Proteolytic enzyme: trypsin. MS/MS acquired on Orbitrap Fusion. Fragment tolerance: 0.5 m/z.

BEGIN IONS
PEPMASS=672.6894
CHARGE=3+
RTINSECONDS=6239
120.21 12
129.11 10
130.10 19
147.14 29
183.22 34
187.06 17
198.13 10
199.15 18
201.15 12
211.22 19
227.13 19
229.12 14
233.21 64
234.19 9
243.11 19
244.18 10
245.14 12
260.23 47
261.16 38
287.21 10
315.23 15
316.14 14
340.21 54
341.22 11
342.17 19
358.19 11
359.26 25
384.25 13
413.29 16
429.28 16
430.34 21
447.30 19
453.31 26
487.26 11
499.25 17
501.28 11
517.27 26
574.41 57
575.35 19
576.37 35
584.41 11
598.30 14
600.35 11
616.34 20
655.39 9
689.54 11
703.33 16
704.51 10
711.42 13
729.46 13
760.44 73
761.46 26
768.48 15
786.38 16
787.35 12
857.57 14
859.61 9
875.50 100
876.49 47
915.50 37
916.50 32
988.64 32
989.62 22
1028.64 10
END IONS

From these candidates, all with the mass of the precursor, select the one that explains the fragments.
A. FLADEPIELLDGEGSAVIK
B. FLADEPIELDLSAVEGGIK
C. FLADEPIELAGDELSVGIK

FLADEPIELLDGEGSAVIK, candidate A. b and y ions matched in the spectrum: 18 for A, 11 for B and 12 for C.

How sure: 99%
Identified fragments: 120.21 [F immonium], 129.11 [y1-H2O], 130.10 [y1-NH3], 147.14 [y1], 233.21 [a2], 243.11 [b2-H2O or y2-NH3], 260.23 [y2], 359.26 [y3], 413.29 [y4-NH3], 429.28 [b4-H2O or y9-H2O++], 430.34 [y4], 447.30 [b4], 517.27 [y5], 574.41 [y6], 575.35 [y6 isotope], 576.37 [b5], 655.39 [b6-H2O], 703.33 [y7], 760.44 [y8], 761.46 [y8 isotope], 768.48 [b7-H2O], 786.38 [b7], 875.50 [y9], 876.49 [y9 isotope], 915.50 [b8], 988.64 [y10], 989.62 [y10 isotope], 1028.64 [b9]